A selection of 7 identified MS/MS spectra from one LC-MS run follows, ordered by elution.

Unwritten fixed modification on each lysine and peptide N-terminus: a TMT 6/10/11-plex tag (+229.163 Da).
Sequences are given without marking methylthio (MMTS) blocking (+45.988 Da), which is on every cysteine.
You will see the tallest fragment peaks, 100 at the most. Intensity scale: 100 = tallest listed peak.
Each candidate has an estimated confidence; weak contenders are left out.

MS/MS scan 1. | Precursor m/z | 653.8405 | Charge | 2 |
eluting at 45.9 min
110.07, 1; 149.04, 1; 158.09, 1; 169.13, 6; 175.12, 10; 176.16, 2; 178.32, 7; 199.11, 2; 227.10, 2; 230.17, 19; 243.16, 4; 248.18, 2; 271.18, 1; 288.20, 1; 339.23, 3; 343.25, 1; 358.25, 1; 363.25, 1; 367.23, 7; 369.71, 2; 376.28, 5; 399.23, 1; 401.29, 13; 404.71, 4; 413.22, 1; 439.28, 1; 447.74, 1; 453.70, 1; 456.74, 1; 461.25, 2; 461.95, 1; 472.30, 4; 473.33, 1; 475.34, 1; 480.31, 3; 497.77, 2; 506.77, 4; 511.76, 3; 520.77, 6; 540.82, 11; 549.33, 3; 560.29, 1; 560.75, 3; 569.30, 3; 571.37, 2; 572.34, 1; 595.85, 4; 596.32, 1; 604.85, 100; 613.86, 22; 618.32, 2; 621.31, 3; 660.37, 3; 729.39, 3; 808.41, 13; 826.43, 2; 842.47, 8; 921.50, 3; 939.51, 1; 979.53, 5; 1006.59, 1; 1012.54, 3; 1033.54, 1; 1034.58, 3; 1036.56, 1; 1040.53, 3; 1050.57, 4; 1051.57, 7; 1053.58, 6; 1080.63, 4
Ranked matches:
1. HLS[Phospho]SGDLLR	firm
Intensity explained: 57%; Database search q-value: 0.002
Annotated peaks: 175.12 y1, 288.20 y2, 401.29 y3, 660.37 y6, 367.23 b1, 480.31 b2, 453.70 b6++, 158.09 y1-NH3, 271.18 y2-NH3, 729.39 y7-H3PO4, 842.47 y8-H3PO4, 549.33 b3-H3PO4, 808.41 b6-H3PO4, 404.71 b6-H3PO4++, 921.50 b7-H3PO4, 461.25 b7-H3PO4++, 1034.58 b8-H3PO4, 339.23 a1, 604.85 parent-H3PO4++, 399.23 int(GDLL), 110.07 immonium H, 230.17 whole tag

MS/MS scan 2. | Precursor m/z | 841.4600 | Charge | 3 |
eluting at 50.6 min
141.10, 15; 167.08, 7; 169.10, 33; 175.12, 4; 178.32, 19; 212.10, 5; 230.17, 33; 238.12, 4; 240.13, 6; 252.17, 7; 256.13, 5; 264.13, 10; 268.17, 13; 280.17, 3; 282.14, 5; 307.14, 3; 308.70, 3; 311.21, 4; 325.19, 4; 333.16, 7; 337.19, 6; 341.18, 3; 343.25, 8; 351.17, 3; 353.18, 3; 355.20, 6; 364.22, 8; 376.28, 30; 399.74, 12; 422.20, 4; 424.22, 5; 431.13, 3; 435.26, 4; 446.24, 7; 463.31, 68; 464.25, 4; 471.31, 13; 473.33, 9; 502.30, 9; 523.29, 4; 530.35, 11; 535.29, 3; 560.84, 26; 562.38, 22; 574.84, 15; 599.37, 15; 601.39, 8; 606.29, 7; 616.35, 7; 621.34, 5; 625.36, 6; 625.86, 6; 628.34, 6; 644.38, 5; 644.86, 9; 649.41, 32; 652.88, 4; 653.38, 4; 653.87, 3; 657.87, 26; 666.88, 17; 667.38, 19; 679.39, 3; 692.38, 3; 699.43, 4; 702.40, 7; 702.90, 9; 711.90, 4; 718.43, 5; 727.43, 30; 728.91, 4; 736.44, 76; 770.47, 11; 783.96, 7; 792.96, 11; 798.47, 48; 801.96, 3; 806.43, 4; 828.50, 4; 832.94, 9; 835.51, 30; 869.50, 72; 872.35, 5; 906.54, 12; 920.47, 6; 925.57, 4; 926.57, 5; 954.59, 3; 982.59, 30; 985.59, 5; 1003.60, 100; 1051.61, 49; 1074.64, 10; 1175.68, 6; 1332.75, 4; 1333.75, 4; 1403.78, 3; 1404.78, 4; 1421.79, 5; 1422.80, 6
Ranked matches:
1. LQQQAALS[Phospho]PTTAPAVSSVSK	firm
Intensity explained: 64%
Annotated peaks: 376.28 y1, 463.31 y2, 562.38 y3, 649.41 y4, 736.44 y5, 835.51 y6, 906.54 y7, 1003.60 y8, 502.30 y8++, 1074.64 y9, 1175.68 y10, 343.25 b1, 471.31 b2, 599.37 b3, 727.43 b4, 798.47 b5, 869.50 b6, 982.59 b7, 718.43 y5-H2O, 985.59 y8-H2O, 1051.61 b8-H3PO4, 1421.79 b12-H3PO4, 699.43 a4, 770.47 a5, 954.59 a7, 141.10 int(AP-CO), 169.10 int(AP), 240.13 int(APA), 268.17 int(PAV), 341.18 int(TAPA), 355.20 int(PAVS), 230.17 whole tag, 1422.80 b12-H3PO4 isotope

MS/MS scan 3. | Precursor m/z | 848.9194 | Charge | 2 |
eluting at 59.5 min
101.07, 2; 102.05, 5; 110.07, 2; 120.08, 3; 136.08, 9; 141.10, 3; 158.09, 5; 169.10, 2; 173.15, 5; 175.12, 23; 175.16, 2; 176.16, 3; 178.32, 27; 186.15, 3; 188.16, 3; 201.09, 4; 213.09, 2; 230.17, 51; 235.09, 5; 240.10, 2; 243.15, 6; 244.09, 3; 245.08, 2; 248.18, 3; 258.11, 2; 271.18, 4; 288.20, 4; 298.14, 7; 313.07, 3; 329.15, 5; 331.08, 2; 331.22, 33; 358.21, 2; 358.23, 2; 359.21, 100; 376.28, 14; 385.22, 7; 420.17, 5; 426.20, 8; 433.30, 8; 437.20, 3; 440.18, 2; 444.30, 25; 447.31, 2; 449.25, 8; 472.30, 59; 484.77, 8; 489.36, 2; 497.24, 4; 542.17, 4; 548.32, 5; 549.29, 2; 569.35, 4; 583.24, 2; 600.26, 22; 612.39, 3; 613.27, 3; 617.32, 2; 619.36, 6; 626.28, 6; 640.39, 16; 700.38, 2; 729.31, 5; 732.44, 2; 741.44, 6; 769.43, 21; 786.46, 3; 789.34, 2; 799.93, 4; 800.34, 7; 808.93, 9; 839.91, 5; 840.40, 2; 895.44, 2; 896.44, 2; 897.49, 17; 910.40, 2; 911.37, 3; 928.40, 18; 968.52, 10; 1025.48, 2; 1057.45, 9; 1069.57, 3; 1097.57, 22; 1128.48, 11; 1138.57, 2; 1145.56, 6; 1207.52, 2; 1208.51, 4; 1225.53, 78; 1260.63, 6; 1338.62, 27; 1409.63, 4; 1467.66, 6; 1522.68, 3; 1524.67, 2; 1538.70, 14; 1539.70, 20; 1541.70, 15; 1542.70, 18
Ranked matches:
1. ELPAEQAEYCIR	firm
Intensity explained: 73%; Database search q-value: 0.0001
Annotated peaks: 175.12 y1, 288.20 y2, 437.20 y3, 600.26 y4, 729.31 y5, 800.34 y6, 928.40 y7, 1057.45 y8, 1128.48 y9, 1225.53 y10, 613.27 y10++, 1338.62 y11, 359.21 b1, 472.30 b2, 569.35 b3, 640.39 b4, 769.43 b5, 897.49 b6, 968.52 b7, 1097.57 b8, 1260.63 b9, 1409.63 b10, 158.09 y1-NH3, 271.18 y2-NH3, 420.17 y3-NH3, 583.24 y4-NH3, 910.40 y7-H2O, 911.37 y7-NH3, 1207.52 y10-H2O, 1208.51 y10-NH3, 331.22 a1, 444.30 a2, 612.39 a4, 741.44 a5, 1069.57 a8, 839.91 parent-H2O++, 840.40 parent-NH3++, 141.10 int(PA-CO), 169.10 int(PA), 201.09 int(AE), 240.10 int(EQ-H2O), 258.11 int(EQ), 298.14 int(PAE), 313.07 int(YC), 329.15 int(AEQ), 426.20 int(PAEQ), 497.24 int(PAEQA), 626.28 int(PAEQAE), 101.07 immonium Q, 102.05 immonium E, 136.08 immonium Y, 230.17 whole tag

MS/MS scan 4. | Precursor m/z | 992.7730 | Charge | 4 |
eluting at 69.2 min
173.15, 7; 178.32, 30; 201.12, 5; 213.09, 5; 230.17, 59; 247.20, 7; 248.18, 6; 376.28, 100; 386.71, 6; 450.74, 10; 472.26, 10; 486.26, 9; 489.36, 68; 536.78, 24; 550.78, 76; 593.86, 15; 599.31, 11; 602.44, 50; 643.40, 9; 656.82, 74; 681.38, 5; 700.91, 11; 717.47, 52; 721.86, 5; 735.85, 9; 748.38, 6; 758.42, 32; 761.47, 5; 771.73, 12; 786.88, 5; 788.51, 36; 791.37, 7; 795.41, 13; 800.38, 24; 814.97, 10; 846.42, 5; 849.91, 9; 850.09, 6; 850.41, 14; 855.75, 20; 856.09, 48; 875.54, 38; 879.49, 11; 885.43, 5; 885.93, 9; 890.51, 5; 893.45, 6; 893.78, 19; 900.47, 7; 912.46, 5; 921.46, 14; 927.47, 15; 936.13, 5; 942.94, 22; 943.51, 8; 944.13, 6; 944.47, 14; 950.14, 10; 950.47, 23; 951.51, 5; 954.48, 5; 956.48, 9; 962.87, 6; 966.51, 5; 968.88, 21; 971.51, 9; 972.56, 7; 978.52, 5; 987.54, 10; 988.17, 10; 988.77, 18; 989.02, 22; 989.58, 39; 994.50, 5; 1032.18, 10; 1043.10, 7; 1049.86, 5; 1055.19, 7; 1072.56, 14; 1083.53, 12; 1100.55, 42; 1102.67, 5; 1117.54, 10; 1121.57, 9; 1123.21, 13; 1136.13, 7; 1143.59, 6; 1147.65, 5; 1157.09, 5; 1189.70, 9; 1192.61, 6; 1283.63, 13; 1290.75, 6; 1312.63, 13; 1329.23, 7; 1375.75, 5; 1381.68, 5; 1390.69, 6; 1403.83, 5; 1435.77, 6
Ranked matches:
1. QREEQAEPDGTEVADKAGYLMGLNSAEMLK	good
Intensity explained: 42%; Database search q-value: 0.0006
Annotated peaks: 376.28 y1, 489.36 y2, 386.71 b4++, 900.47 b5, 450.74 b5++, 971.51 b6, 486.26 b6++, 1100.55 b7, 550.78 b7++, 599.31 b8++, 1312.63 b9, 656.82 b9++, 735.85 b11++, 800.38 b12++, 849.91 b13++, 885.43 b14++, 942.94 b15++, 1121.57 b16++, 1157.09 b17++, 771.73 b17+++, 954.48 b6-NH3, 1083.53 b7-NH3, 791.37 b12-H2O++, 943.51 a6, 1072.56 a7, 643.40 int(VADK), 230.17 whole tag, 850.41 b13++ isotope, 885.93 b14++ isotope

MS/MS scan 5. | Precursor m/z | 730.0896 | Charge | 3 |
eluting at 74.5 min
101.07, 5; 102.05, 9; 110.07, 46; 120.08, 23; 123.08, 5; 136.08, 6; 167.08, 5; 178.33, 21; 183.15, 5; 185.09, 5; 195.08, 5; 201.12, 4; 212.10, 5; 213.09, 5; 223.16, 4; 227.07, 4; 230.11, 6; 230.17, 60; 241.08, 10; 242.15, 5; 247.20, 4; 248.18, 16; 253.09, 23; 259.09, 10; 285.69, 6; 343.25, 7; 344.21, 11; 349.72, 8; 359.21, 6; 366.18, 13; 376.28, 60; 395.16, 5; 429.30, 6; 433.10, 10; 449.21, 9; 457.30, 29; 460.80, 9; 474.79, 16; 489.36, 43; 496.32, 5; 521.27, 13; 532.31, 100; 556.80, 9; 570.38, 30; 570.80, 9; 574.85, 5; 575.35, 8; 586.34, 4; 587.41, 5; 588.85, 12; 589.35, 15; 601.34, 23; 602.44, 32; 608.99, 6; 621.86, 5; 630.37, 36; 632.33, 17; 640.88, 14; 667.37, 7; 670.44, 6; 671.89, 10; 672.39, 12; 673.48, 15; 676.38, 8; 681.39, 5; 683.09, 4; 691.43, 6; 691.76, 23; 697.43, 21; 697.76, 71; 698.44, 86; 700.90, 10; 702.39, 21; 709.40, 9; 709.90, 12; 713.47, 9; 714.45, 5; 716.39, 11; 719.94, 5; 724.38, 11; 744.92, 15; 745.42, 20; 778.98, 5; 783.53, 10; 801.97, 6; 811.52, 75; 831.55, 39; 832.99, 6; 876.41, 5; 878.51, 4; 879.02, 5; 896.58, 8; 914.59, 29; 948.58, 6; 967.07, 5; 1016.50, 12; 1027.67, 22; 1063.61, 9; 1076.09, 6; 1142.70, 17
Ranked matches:
1. NILQLHDLT[Phospho]TGALLK	firm
Intensity explained: 61%; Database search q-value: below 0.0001
Annotated peaks: 376.28 y1, 489.36 y2, 602.44 y3, 673.48 y4, 831.55 y6, 344.21 b1, 457.30 b2, 570.38 b3, 698.44 b4, 811.52 b5, 948.58 b6, 474.79 b6++, 1063.61 b7, 532.31 b7++, 588.85 b8++, 713.47 y5-NH3, 914.59 y7-H3PO4, 1027.67 y8-H3PO4, 1142.70 y9-H3PO4, 630.37 b9-H3PO4++, 709.40 b11-H3PO4++, 744.92 b12-H3PO4++, 429.30 a2, 670.44 a4, 783.53 a5, 697.43 parent-H3PO4+++, 212.10 int(TGA-H2O), 230.11 int(TGA), 242.15 int(LQ), 253.09 int(HD), 366.18 int(LHD), 101.07 immonium Q, 110.07 immonium H, 230.17 whole tag, 589.35 b8++ isotope, 709.90 b11-H3PO4++ isotope, 745.42 b12-H3PO4++ isotope

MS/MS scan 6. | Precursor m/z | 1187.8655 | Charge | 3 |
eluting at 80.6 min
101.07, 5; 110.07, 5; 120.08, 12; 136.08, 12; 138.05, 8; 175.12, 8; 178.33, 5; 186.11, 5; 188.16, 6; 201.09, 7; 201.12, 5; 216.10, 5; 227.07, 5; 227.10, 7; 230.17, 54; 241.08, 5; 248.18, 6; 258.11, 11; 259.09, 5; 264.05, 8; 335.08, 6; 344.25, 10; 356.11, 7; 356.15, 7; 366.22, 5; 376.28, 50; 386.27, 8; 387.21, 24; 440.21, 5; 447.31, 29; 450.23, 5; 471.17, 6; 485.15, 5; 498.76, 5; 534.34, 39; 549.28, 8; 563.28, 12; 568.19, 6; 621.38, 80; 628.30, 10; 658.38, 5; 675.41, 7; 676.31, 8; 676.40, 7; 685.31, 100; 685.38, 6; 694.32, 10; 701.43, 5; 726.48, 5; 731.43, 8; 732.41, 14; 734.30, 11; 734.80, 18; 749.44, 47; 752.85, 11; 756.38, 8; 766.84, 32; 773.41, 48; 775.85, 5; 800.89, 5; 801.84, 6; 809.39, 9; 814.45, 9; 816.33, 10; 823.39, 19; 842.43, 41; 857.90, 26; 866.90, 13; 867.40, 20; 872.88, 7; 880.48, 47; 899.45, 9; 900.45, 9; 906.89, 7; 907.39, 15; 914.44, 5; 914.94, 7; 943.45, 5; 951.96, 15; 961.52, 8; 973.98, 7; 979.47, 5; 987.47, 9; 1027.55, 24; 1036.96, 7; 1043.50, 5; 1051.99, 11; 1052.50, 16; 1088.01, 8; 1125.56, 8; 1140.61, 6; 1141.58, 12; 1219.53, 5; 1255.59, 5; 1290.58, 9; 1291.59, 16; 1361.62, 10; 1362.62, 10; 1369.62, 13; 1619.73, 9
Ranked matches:
1. RGTGGDS[Phospho]GPEEDYLSLGAEACNFMQSSAK	firm
Intensity explained: 77%; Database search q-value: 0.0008
Annotated peaks: 376.28 y1, 447.31 y2, 534.34 y3, 621.38 y4, 749.44 y5, 880.48 y6, 1027.55 y7, 1141.58 y8, 1290.58 y9, 1361.62 y10, 386.27 b1, 658.38 b5, 773.41 b6, 387.21 b6++, 734.30 b12++, 731.43 y5-H2O, 732.41 y5-NH3, 366.22 y5-H2O++, 857.90 y14-NH3++, 756.38 b6-NH3, 842.43 b7-H3PO4, 899.45 b8-H3PO4, 450.23 b8-H3PO4++, 498.76 b9-H3PO4++, 1125.56 b10-H3PO4, 563.28 b10-H3PO4++, 1369.62 b12-H3PO4, 685.31 b12-H3PO4++, 766.84 b13-H3PO4++, 823.39 b14-H3PO4++, 866.90 b15-H3PO4++, 906.89 b15-H2O++, 951.96 b17-H3PO4++, 987.47 b18-H3PO4++, 1051.99 b19-H3PO4++, 201.09 int(AE), 201.12 int(LS), 216.10 int(QS), 227.10 int(PE), 241.08 int(EE-H2O), 258.11 int(GAE), 259.09 int(EE), 264.05 int(CN), 335.08 int(ACN), 356.15 int(PEE), 471.17 int(PEED), 101.07 immonium Q, 120.08 immonium F, 136.08 immonium Y, 230.17 whole tag, 734.80 b12++ isotope, 867.40 b15-H3PO4++ isotope, 900.45 b8-H3PO4 isotope, 907.39 b15-H2O++ isotope, 1052.50 b19-H3PO4++ isotope, 1362.62 y10 isotope

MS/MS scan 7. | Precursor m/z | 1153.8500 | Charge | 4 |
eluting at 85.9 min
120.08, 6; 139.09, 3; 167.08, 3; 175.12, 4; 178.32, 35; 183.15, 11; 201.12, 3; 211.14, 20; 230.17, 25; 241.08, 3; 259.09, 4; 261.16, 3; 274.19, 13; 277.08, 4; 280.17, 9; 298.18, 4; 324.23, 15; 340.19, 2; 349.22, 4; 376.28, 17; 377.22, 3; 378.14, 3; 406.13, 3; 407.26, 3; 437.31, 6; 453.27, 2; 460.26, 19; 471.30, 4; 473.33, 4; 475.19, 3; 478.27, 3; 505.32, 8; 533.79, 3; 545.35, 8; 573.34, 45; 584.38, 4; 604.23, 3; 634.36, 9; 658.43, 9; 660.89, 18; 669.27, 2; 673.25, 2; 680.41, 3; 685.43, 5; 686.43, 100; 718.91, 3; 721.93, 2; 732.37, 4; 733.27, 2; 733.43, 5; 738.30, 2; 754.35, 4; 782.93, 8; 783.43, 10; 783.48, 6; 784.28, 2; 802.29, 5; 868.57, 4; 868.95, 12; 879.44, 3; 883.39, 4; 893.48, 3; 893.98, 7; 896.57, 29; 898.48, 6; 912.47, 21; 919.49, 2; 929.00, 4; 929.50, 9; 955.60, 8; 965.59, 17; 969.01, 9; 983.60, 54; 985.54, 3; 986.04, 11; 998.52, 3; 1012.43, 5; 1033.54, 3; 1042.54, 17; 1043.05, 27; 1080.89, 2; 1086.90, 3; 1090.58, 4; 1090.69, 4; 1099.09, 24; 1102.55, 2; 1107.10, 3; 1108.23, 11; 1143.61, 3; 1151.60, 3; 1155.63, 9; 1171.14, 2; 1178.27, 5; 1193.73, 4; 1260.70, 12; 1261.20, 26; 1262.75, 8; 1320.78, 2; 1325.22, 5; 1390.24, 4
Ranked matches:
1. TELLPLSPLS[Phospho]PTM[Oxidation]EEEPLIIFLSGDEDTEKVEEK	good
Intensity explained: 76%; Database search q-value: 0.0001
Annotated peaks: 376.28 y1, 505.32 y2, 634.36 y3, 733.43 y4, 1090.69 y5, 1320.78 y7, 660.89 y7++, 782.93 y9++, 868.95 y11++, 912.47 y12++, 969.01 y13++, 1042.54 y14++, 1099.09 y15++, 1155.63 y16++, 1260.70 y18++, 1325.22 y19++, 460.26 b2, 573.34 b3, 686.43 b4, 783.48 b5, 896.57 b6, 983.60 b7, 1193.73 b9, 1033.54 y14-H2O++, 965.59 b7-H2O, 1262.75 b10-H3PO4, 545.35 a3, 658.43 a4, 868.57 a6, 955.60 a7, 183.15 int(LP-CO), 201.12 int(LS), 211.14 int(LP), 241.08 int(EE-H2O), 259.09 int(EE), 261.16 int(IF), 277.08 int(M[Oxidation]E), 280.17 int(PLS-H2O), 298.18 int(PLS), 324.23 int(LLP), 340.19 int(EPL), 378.14 int(PLS[Phospho]), 406.13 int(M[Oxidation]EE), 437.31 int(LLPL), 453.27 int(ELLP), 475.19 int(PTM[Oxidation]E), 584.38 int(PLIIF), 604.23 int(PTM[Oxidation]EE), 733.27 int(PTM[Oxidation]EEE), 120.08 immonium F, 230.17 whole tag, 783.43 y9++ isotope, 1043.05 y14++ isotope, 1261.20 y18++ isotope

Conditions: The sample under study is from Mus musculus. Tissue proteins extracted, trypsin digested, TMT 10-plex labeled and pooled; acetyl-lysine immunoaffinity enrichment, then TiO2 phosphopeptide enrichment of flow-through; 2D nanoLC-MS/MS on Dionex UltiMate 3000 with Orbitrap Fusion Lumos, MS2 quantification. Conditions of this sample: strain: C57BL/6J; material: quadriceps muscle; extract: TiO2 phosphopeptide enrichment (acetyl-lysine flow-through); sex: male; mixed groups: young, aged, aged + Corylin, pooled reference. Cleavage enzyme: trypsin. Instrument used: Orbitrap Fusion Lumos.